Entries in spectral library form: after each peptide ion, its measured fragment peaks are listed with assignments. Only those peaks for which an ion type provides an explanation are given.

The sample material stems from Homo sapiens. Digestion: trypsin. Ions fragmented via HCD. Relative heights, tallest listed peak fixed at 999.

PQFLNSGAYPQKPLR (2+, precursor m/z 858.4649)
198.12 156 a2
226.12 952 b2
373.19 668 b3
385.26 503 y3
738.45 999 y6
849.95 259 p-NH3²⁺
1029.58 286 y9
1116.63 482 y10
1230.65 759 y11
1490.81 206 y13
1491.82 289 y13 13C
Reliability: 0.99

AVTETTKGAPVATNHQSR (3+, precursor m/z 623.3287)
110.07 198 imm. H
143.12 999 a2
169.13 151 PV-CO internal
171.11 551 b2
175.12 116 y1
185.09 38 TT-H2O internal
197.13 110 PV internal
203.10 139 TT internal
230.15 86 TK internal
231.10 186 TE internal
254.15 64 b3-H2O
262.15 115 y2
264.14 145 y4²⁺
268.17 53 APV internal
314.14 72 TET-H2O internal
321.16 76 y5²⁺
332.15 63 TET internal
358.21 32 TKGA internal
363.17 37 y6-NH3²⁺
371.68 134 y6²⁺
383.19 66 b4-H2O
390.21 216 y3
401.21 63 b4
407.20 218 y7²⁺
469.75 63 b10-H2O²⁺
478.76 98 b10²⁺
496.26 64 y9-H2O²⁺
496.76 32 y9-NH3²⁺
505.26 388 y9²⁺
527.27 395 y4
554.81 31 b12-H2O²⁺
566.63 578 y16³⁺
569.29 240 y11²⁺
599.65 98 y17³⁺
617.32 229 p-H2O³⁺
617.66 395 p-H2O³⁺ 13C
633.34 264 y12²⁺
641.31 367 y5
683.87 230 y13²⁺
725.88 63 y14-NH3²⁺
734.39 309 y14²⁺
742.36 514 y6
788.42 68 b8
789.91 133 y15-H2O²⁺
795.40 71 y7-H2O
796.38 67 y7-NH3
798.91 208 y15²⁺
813.40 645 y7
840.44 86 y16-H2O²⁺
840.93 263 y16-NH3²⁺
849.43 932 y16²⁺
859.45 335 b9
912.47 146 y8
992.51 97 y9-NH3
1009.52 781 y9
1055.58 84 b11
1080.57 88 y10
1137.58 376 y11
Reliability: 0.99

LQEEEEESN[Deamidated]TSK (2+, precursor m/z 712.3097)
214.16 116 a2
225.12 414 b2-NH3
234.15 87 y2
242.15 844 b2
335.19 389 y3
371.19 115 b3
450.22 165 y4
537.25 329 y5
778.30 80 y7-NH3
795.34 168 y7
924.38 268 y8
1053.42 477 y9
1164.45 149 y10-H2O
1182.46 999 y10
Reliability: 0.99

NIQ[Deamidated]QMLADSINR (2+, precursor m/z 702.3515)
175.12 95 y1
183.11 116 SI-H2O internal
200.14 999 a2
201.12 21 SI internal
211.11 47 b2-NH3
228.13 453 b2
243.13 23 IQ[Deamidated] internal
258.11 117 Q[Deamidated]Q internal
260.11 19 QM internal
272.14 24 y2-NH3
289.16 75 y2
339.17 28 b3-H2O
340.15 46 b3-NH3
357.18 203 b3
389.15 27 Q[Deamidated]QM internal
402.25 54 y3
485.24 124 b4
489.28 523 y4
515.26 17 y9-H2O²⁺
580.28 13 y10-NH3²⁺
598.27 22 b5-H2O
604.31 384 y5
616.28 102 b5
675.34 684 y6
771.39 26 y7-NH3
788.43 627 y7
919.47 536 y8
1029.52 50 y9-H2O
1030.51 106 y9-NH3
1047.52 513 y9
1176.57 787 y10
Reliability: 0.99